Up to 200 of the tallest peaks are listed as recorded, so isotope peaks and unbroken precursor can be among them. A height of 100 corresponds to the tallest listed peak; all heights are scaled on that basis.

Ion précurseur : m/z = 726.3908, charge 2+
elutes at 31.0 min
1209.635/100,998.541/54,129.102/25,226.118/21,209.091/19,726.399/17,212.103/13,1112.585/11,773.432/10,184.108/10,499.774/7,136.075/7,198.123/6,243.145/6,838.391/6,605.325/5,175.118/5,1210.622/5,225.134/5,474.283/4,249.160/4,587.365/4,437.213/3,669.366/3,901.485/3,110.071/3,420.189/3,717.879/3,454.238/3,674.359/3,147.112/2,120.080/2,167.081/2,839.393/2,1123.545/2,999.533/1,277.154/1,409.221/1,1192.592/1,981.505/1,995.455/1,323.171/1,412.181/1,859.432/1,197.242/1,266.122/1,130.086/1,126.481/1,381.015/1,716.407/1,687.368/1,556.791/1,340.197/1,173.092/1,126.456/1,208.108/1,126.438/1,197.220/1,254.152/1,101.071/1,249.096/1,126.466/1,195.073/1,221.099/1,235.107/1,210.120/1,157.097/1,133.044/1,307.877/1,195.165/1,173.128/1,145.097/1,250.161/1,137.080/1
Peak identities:
| m/z | ion |
|---|---|
| 1209.635 | y10+ |
| 998.541 | y8+ |
| 226.118 | b2-NH3+ |
| 212.103 | internal PN |
| 1112.585 | y9+ |
| 773.432 | y6+ |
| 184.108 | internal PN-CO |
| 499.774 | y8++ |
| 243.145 | b2+ |
| 605.325 | y10++ |
| 175.118 | y1+ |
| 225.134 | b2-H2O+ |
| 474.283 | y3+ |
| 587.365 | y4+ |
| 437.213 | b4-NH3+ |
| 669.366 | y11++ |
| 901.485 | y7+ |
| 717.879 | prec-NH3++ |
| 454.238 | b4+ |
| 1192.592 | y10-NH3+ |
| 981.505 | y8-NH3+ |
| 323.171 | b3-NH3+ |
| 412.181 | internal PQGE |
| 716.407 | y5+ |
| 556.791 | y9++ |
| 340.197 | b3+ |
| 101.071 | imm(Q) |
Best candidate: NKPNPQGEIWLR
P(correct): 0.99
Modified residues: none
Theoretical neutral mass: 1450.7681 Da
Precursor error: -0.7 ppm
Matched intensity: 68%
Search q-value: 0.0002
Species: Sordaria macrospora
Peptide ends: one end was not made by the enzyme
Residues whose order the peaks leave open: W10-L11

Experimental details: Species of origin: Sordaria macrospora. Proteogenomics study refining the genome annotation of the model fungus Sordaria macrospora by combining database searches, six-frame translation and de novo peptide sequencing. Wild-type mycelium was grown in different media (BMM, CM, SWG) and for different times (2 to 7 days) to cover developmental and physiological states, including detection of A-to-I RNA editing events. Sample details: strain: R19027 (wild type); genotype: wild type; genome: PRJNA391581; material: mycelium; time: 7 days; medium: BMM liquid medium; method: trypsin digestion, pH 8. Proteins were cut into peptides with trypsin.